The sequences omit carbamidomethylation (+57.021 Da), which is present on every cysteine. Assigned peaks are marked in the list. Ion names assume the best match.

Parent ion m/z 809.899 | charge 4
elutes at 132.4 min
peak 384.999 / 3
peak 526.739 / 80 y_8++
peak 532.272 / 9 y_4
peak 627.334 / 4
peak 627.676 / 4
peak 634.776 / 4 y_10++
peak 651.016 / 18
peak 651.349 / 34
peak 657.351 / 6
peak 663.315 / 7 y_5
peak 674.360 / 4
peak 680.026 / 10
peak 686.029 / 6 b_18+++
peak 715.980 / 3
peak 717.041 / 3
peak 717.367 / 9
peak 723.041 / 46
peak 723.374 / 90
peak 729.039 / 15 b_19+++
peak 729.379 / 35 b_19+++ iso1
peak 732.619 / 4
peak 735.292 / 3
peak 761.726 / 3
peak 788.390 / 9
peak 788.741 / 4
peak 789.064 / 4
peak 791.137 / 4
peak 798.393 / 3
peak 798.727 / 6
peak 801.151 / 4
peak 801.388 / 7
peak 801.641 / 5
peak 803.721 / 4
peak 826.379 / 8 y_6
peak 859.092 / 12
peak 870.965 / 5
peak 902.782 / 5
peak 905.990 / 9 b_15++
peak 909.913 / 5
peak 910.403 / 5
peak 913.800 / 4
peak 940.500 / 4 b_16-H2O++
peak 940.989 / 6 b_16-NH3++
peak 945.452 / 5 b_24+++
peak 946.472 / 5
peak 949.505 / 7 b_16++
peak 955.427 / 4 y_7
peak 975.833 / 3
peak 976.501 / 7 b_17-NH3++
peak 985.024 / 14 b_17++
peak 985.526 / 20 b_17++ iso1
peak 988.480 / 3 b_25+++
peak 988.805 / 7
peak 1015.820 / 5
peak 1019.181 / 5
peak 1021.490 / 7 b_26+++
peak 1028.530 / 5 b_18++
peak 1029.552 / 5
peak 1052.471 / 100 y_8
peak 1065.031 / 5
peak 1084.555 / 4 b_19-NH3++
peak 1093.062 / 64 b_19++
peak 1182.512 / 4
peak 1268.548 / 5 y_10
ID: LSRPNIFILNNRWDASASEPEYMEEVR (confident, 99%)
Modifications: none; Elemental formula: C142H218N40O45S; Theoretical neutral mass: 3235.5720 Da; Share of listed intensity explained: 54%; Bond coverage: 12 of 26; Source protein: Mitofusin-2 (Mfn2, Q80U63); Neutral mass: 3235.567 Da

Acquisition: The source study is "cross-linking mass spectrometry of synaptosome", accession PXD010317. Taxonomy: Mus musculus. Conditions of this sample: run type: fraction series; strain: C57BL/6; material: hippocampus; extract: synaptosome fraction; treatment: DSSO cross-linking; fraction: SCX fraction 19. Enzyme used for proteolysis: trypsin. Mass spectrometer: LTQ Orbitrap Elite. Fragmentation method: CID.